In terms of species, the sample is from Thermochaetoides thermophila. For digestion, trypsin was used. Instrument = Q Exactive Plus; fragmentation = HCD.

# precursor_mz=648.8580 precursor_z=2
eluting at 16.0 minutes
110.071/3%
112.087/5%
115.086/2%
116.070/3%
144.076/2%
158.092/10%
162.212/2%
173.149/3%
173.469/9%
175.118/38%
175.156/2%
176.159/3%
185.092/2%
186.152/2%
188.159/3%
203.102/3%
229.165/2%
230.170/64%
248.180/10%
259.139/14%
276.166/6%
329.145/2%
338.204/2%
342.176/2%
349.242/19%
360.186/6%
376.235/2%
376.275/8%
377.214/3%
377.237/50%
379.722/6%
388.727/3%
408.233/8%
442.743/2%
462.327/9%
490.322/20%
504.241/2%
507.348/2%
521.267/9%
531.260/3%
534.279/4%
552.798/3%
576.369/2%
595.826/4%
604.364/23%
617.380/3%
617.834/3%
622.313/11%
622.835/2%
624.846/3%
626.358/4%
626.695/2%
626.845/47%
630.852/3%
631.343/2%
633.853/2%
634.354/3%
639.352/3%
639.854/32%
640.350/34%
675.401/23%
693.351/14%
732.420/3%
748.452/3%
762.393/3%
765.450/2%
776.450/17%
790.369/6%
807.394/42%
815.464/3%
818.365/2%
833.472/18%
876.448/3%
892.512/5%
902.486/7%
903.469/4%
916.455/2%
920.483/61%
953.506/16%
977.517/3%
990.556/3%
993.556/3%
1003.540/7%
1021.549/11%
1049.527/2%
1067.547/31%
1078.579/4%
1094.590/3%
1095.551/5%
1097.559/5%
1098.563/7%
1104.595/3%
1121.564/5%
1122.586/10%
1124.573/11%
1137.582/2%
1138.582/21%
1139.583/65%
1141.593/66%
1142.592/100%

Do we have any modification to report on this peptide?
Yep: a TMT 6/10/11-plex tag on the N-terminus.

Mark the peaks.
175.118  y1
276.166  y2
377.214  y3
521.267  y5
622.313  y6
693.351  y7
807.394  y8
920.483  y9
377.237  b1
490.322  b2
604.364  b3
675.401  b4
776.450  b5
833.472  b6
1021.549  b8
158.092  y1-NH3
259.139  y2-NH3
360.186  y3-NH3
504.241  y5-NH3
790.369  y8-NH3
815.464  b6-H2O
902.486  b7-H2O
903.469  b7-NH3
1003.540  b8-H2O
1104.595  b9-H2O
349.242  a1
462.327  a2
576.369  a3
748.452  a5
993.556  a8
639.854  precursor-H2O++
640.350  precursor-NH3++
185.092  int TT-H2O
203.102  int TT
112.087  imm(R-NH3)
230.170  tag ion

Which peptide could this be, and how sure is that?
(+229.16)-FINATGSTTR (confidence 99%)